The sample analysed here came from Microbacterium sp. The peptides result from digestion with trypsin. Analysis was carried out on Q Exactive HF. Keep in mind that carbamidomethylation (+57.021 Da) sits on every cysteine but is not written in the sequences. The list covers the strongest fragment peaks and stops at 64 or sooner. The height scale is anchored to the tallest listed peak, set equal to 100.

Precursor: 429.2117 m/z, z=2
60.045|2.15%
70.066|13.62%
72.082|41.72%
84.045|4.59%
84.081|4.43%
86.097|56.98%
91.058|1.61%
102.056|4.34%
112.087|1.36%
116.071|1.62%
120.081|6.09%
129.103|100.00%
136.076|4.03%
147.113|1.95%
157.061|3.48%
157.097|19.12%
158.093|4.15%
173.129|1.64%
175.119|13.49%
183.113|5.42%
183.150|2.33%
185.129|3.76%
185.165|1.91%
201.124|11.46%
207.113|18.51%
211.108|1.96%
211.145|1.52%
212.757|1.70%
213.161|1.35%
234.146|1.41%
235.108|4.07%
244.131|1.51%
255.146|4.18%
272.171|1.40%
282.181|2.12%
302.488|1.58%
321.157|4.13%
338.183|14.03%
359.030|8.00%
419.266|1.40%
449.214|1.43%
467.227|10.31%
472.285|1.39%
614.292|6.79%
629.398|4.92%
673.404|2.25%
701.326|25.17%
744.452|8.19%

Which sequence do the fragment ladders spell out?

The neutral mass calculated from the precursor m/z 429.2117 and charge 2+ is 856.409 Da.

y ions, from the C-terminus, starting at water plus a proton (19.018):
y1 175.119: +156.101 = R
y2 338.183: +163.064 = Y
y3 467.227: +129.044 = E
y4 614.292: +147.065 = F
y5 701.326: +87.034 = S
Subtract the last y ion from the whole peptide (MH+): 156.09 = tentatively R, or G + V, order unknown

b series (read from the N-terminus; start 1.007, a proton):
b ion 157.097: +156.090 = tentatively R, or G + V, order unknown
b ion 244.131: +87.034 = S

Result: <156.090>SFEYR, incomplete where a mass is shown.

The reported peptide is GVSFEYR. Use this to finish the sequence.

156.090: GV, 156.090 by calculation
Peptide mass: 856.408 Da (calculated).

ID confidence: 0.99
Marked peaks: 60.045: S immonium | 72.082: V immonium | 84.045: E-18 immonium | 102.056: E immonium | 112.087: R-17 immonium | 120.081: F immonium | 129.103: a2 | 136.076: Y immonium | 157.097: b2 | 158.093: y1-17 | 175.119: y1 | 207.113: int(SF-28) | 235.108: int(SF) | 244.131: b3 | 321.157: y2-17 | 338.183: y2 | 449.214: y3-18 | 467.227: y3 | 614.292: y4 | 701.326: y5